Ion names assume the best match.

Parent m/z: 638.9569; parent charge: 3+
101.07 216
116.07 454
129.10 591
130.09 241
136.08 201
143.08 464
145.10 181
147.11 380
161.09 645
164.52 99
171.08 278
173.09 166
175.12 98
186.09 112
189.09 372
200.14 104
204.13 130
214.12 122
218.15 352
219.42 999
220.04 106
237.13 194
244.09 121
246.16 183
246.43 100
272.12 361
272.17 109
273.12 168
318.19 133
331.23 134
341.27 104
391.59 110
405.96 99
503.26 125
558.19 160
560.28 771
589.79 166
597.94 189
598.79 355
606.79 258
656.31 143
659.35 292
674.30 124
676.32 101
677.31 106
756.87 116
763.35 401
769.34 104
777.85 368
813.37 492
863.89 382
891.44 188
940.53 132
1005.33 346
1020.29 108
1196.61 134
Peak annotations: 161.09 is a2, 129.10 is y1-H2O, 813.37 is y15²⁺, 763.35 is y7, 863.89 is y16²⁺, 147.11 is y1, 189.09 is b2, 777.85 is y14²⁺, 272.12 is b3-H2O, 598.79 is y11²⁺, 218.15 is y2, 171.08 is b2-H2O, 130.09 is y1-NH3, 891.44 is y8, 589.79 is y11-H2O²⁺, 656.31 is y12²⁺, 331.23 is y3, 769.34 is y14-NH3²⁺, 200.14 is y2-H2O
Call: STTANEDGTFKSDDDLAK (0.99)
Elemental formula: C78H123N21O35 | Calculated monoisotopic mass: 1913.8490 Da | Error: -0.1 ppm | Bond coverage: 10 of 17 | Precursor neutral mass: 1913.849 Da | Cleavage: one end was not made by the enzyme | Order taken from the database: S1-T2, N5-E6, G8-F10, S12-D15

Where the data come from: The peptides come from proteins digested with trypsin. Which instrument and fragmentation? Q Exactive and HCD.